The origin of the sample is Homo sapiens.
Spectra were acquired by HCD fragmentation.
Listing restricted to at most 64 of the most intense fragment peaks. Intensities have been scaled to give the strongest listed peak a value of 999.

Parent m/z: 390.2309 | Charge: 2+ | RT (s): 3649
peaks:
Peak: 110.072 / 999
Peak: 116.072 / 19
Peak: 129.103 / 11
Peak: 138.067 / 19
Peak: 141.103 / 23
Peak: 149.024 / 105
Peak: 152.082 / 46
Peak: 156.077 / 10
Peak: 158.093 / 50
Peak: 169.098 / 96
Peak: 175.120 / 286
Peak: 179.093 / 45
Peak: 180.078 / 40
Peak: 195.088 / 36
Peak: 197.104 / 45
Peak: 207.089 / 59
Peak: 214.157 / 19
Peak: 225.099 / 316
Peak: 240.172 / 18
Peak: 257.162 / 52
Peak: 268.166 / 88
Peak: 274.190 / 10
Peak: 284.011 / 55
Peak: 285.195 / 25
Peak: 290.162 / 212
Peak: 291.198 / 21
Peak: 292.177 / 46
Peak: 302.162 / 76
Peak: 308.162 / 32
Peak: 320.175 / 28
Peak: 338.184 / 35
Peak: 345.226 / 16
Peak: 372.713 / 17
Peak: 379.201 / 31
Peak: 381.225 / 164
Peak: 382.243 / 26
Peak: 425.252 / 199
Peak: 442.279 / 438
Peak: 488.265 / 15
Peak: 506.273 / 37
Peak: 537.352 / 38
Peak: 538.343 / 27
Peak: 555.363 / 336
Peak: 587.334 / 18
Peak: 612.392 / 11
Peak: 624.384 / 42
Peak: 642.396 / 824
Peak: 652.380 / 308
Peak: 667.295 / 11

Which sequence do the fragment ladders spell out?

The 2+ precursor ion, m/z 390.2309, has neutral mass 778.447 Da.

Start at 19.018 (water plus a proton) and follow the y series from the C-terminus:
y1 175.120: +156.102 = R
y2 274.190: +99.070 = V
y3 345.226: +71.036 = A
y4 442.279: +97.053 = P
y5 555.363: +113.084 = L/I
y6 642.396: +87.033 = S
From the last y ion to the intact peptide (MH+): 137.06 = H

The b ions, taken from the N-terminus, build up from a proton (1.007):
b2 225.099: +224.092 = perhaps H + S (order unknown)
b3 338.184: +113.085 = L/I
b5 506.273: +168.089 = perhaps A + P (order unknown)
From: last b ion; to: whole peptide (MH+ - H2O); difference: 255.17 = perhaps R + V (order unknown)

For the matched peptide, HSLPAVR, the calculated mass is 778.445 Da. The masses do not tell L from I, so that choice is not read from the ladders.

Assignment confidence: confident
What each peak is:
m/z 175.120: y1
m/z 274.190: y2
m/z 345.226: y3
m/z 442.279: y4
m/z 555.363: y5
m/z 642.396: y6
m/z 225.099: b2
m/z 338.184: b3
m/z 506.273: b5
m/z 158.093: y1-NH3
m/z 257.162: y2-NH3
m/z 425.252: y4-NH3
m/z 624.384: y6-H2O
m/z 207.089: b2-H2O
m/z 320.175: b3-H2O
m/z 488.265: b5-H2O
m/z 587.334: b6-H2O
m/z 197.104: a2
m/z 381.225: precursor-H2O²⁺
m/z 141.103: internal-PA-CO
m/z 169.098: internal-PA
m/z 268.166: internal-PAV
m/z 110.072: imm. H